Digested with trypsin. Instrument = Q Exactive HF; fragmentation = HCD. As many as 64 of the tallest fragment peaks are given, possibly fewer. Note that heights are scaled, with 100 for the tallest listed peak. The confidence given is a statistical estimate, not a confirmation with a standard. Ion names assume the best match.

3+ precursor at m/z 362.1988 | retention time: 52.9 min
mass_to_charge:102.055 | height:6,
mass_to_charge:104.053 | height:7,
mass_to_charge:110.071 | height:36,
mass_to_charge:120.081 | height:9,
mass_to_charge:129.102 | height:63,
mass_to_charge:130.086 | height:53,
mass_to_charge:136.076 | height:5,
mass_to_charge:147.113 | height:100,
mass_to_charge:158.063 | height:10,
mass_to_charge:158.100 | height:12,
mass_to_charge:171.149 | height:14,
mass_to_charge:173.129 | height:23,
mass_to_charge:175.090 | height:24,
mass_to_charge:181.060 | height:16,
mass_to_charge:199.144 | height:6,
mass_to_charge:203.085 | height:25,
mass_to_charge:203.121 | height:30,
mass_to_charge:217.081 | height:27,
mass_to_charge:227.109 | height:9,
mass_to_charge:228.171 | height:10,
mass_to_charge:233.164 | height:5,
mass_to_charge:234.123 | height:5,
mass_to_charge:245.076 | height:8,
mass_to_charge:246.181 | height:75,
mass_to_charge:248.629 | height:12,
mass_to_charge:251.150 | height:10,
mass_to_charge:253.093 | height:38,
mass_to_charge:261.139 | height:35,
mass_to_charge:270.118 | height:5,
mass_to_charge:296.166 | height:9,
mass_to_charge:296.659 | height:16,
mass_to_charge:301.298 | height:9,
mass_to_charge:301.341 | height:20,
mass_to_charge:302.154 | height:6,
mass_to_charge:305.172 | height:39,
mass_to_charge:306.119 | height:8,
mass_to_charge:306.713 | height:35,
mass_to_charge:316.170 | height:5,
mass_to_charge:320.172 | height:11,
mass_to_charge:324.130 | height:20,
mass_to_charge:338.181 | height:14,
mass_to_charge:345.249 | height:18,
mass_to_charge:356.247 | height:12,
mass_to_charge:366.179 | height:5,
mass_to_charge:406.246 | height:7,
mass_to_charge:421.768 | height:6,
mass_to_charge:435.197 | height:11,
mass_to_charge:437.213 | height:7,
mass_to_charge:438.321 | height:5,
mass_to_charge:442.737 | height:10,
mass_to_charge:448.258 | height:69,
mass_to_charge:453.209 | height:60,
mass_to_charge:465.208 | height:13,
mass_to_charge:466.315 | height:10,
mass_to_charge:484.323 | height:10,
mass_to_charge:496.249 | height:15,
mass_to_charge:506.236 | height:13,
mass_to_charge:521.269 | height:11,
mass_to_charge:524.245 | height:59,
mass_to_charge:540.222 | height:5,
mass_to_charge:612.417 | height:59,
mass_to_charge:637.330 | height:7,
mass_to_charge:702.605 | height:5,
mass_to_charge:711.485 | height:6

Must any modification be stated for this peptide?
Negative.

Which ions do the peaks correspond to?
y1 147.11
y2 246.18
y4 448.26
y1-H2O 129.10
b4 453.21
b5 524.25
y1-NH3 130.09
HD internal 253.09
H immonium 110.07
CV internal 203.09
CV-CO internal 175.09
y3++ 173.13
HDA internal 324.13
y3 345.25
a5 496.25
VV-CO internal 171.15
b3 338.18
b5-H2O 506.24
b4-H2O 435.20
b3-H2O 320.17
y2-H2O 228.17
y8++ 442.74
LH internal 251.15
b4++ 227.11
b6 637.33
LHDA internal 437.21
CVV internal 302.15
VV internal 199.14
LHD internal 366.18
LCV internal 316.17

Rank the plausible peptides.
1. SLHDALCVVK (99%)

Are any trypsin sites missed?
Missed cleavages: none.